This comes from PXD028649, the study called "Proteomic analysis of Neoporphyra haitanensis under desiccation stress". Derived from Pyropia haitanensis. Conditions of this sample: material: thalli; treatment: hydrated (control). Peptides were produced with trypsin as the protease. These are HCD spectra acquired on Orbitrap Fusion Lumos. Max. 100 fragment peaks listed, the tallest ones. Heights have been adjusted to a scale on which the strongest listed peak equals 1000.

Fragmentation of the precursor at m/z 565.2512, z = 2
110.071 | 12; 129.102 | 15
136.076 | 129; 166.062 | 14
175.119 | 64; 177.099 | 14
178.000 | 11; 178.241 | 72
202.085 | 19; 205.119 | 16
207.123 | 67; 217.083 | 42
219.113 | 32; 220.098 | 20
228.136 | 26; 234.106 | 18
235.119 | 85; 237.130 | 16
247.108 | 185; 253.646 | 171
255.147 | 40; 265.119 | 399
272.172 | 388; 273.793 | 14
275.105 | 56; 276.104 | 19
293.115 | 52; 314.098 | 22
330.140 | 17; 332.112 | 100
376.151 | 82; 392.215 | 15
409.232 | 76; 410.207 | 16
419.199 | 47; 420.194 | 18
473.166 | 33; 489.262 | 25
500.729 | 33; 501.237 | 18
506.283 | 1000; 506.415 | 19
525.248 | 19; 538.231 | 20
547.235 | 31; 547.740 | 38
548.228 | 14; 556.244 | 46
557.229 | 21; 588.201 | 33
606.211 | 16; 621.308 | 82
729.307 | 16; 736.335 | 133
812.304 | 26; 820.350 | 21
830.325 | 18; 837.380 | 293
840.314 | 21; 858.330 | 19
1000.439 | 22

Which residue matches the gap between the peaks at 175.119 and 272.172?
They sit 97.053 apart, and that matches proline (P) (residue mass 97.053).

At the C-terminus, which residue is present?
R = arginine.

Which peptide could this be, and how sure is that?
#1 EYTDDPHPR | very strong

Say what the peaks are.
- y1, 175.12
- y2, 272.17
- y3, 409.23
- y4, 506.28
- y4²⁺, 253.65
- y5, 621.31
- y6, 736.34
- y7, 837.38
- y7²⁺, 419.20
- y8, 1000.44
- y8²⁺, 500.73
- b2, 293.12
- b7, 858.33
- y2-NH3, 255.15
- y4-NH3, 489.26
- y7-NH3, 820.35
- b2-H2O, 275.11
- b3-H2O, 376.15
- b5-H2O, 606.21
- b7-H2O, 840.31
- a2, 265.12
- prec-H2O²⁺, 556.24
- internal-PH-CO, 207.12
- internal-TD, 217.08
- internal-PH, 235.12
- internal-TDD-H2O, 314.10
- internal-TDD, 332.11
- immonium H, 110.07
- immonium Y, 136.08

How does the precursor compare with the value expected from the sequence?
Error +3.8 ppm vs. calculated m/z 565.2491.